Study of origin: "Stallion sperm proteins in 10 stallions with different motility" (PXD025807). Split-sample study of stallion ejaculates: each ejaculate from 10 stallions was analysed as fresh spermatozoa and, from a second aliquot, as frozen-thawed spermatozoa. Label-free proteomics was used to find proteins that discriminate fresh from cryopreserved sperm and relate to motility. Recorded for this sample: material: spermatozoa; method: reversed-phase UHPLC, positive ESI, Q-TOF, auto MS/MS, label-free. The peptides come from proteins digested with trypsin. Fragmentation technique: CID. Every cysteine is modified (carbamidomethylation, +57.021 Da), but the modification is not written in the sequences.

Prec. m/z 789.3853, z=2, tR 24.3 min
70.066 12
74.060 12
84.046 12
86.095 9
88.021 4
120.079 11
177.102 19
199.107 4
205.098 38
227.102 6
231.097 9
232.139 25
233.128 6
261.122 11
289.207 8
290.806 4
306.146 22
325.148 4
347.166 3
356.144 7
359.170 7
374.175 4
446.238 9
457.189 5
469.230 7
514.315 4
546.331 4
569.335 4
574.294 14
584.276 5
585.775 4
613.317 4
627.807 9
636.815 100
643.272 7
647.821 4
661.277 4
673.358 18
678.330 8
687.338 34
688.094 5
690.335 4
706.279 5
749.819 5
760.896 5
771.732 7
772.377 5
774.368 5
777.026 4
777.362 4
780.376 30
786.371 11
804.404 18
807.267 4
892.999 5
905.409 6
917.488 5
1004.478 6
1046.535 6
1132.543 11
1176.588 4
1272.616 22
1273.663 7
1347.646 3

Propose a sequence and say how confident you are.
1. GFTPEELMVQVDGR [almost certain]

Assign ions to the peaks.
m/z 232.139: y2 +GR
m/z 347.166: y3 +D
m/z 446.238: y4 +V
m/z 574.294: y5 +Q
m/z 673.358: y6 +V
m/z 804.404: y7 +M
m/z 917.488: y8 +L
m/z 1046.535: y9 +E
m/z 1272.616: y11 +PE
m/z 636.815: y11++
m/z 687.338: y12++ +T
m/z 205.098: b2 +GF
m/z 306.146: b3 +T
m/z 661.277: b6 +PEE
m/z 774.368: b7 +L
m/z 905.409: b8 +M
m/z 1004.478: b9 +V
m/z 1132.543: b10 +Q
m/z 627.807: y11-H2O++
m/z 678.330: y12-H2O++
m/z 643.272: b6-H2O
m/z 177.102: a2
m/z 780.376: p-H2O++
m/z 199.107: int(TP)
m/z 227.102: int(PE)
m/z 356.144: int(PEE)
m/z 374.175: int(ELM)
m/z 469.230: int(PEEL)
m/z 70.066: immonium P
m/z 74.060: immonium T
m/z 86.095: immonium L/I
m/z 120.079: immonium F

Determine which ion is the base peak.
The signal at m/z 636.815 corresponds to y11++, namely the last 11 residues (PEELMVQVDGR), charge 2+.

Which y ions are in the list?
y2, y3, y4, y5, y6, y7, y8, y9, y11 and y12.